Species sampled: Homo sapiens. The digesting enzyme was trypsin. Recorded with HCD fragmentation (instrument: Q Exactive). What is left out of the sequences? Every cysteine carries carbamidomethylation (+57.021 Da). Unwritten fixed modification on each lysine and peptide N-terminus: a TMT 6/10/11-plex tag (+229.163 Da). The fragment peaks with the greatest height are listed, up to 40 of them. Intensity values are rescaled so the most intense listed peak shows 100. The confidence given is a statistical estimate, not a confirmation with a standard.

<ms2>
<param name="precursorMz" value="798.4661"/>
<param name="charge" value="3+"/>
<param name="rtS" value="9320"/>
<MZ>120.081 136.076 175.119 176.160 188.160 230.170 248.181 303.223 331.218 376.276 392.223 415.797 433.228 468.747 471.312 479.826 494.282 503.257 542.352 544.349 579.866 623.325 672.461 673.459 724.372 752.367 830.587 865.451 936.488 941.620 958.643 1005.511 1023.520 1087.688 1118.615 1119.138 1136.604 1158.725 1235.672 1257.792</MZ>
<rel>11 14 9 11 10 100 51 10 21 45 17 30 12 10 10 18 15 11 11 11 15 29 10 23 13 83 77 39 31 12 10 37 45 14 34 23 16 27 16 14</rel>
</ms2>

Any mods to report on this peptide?
The answer is no.

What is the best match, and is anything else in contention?
TYEEIASLVAEQPKK (secure)

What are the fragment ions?
Y immonium: 136.076
cleaved tag: 230.170
a1+: 303.223
b1+: 331.218
y1+: 376.276
y3++: 415.797
y4-NH3++: 471.312
y4++: 479.826
b2+: 494.282
y5++: 544.349
y6++: 579.866
b3+: 623.325
a4+: 724.372
b4+: 752.367
y3+: 830.587
b5+: 865.451
b6+: 936.488
y4-NH3+: 941.620
y4+: 958.643
b7-H2O+: 1005.511
b7+: 1023.520
y5+: 1087.688
b8+: 1136.604
y6+: 1158.725
b9+: 1235.672
y7+: 1257.792

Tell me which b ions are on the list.
b1, b2, b3, b4, b5, b6, b7, b8 and b9.